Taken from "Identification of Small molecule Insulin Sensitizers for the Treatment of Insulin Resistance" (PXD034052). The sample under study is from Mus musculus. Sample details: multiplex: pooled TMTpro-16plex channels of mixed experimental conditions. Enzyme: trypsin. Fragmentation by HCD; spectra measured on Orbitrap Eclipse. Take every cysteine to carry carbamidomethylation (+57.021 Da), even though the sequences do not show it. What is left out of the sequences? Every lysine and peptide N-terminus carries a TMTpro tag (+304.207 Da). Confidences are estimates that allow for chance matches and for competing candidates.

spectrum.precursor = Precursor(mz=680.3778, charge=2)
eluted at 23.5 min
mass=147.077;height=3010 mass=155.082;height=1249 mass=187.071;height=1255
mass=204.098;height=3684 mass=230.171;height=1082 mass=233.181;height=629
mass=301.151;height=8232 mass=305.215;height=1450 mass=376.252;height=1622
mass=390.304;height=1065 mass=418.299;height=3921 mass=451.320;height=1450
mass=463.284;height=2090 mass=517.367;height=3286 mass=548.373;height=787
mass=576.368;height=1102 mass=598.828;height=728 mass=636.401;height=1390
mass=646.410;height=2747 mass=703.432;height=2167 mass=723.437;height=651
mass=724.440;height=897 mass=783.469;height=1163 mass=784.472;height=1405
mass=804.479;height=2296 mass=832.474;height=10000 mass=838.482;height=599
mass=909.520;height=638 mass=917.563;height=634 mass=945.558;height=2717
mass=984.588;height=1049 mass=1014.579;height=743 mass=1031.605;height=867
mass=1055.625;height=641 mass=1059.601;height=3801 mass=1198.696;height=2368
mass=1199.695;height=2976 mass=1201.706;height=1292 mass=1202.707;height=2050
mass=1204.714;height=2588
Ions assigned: y1 +Q = 147.077, y2 +G = 204.098, y3 +P = 301.151, b1 +L = 418.299, b2 +V = 517.367, b3 +E = 646.410, b4 +G = 703.432, b5 +E = 832.474, b6 +I = 945.558, b7 +N = 1059.601, y2-17 = 187.071, a1 = 390.304, a5 = 804.479, a6 = 917.563, a7 = 1031.605, int. PG = 155.082, tag ion = 305.215
Candidate peptides:
* LVEGEINPGQ | 99%
Mods: only the fixed ones
Monoisotopic mass: 1358.7366 Da
Precursor error: +3.2 ppm
Explained intensity: 64%
Backbone bonds with an ion: 9 of 9
Protein match: Uridine 5'-monophosphate synthase (Umps, P13439)
Location: 108-117
Organism: Mus musculus
Precursor neutral mass: 1358.741 Da
Stretches of unproven order: none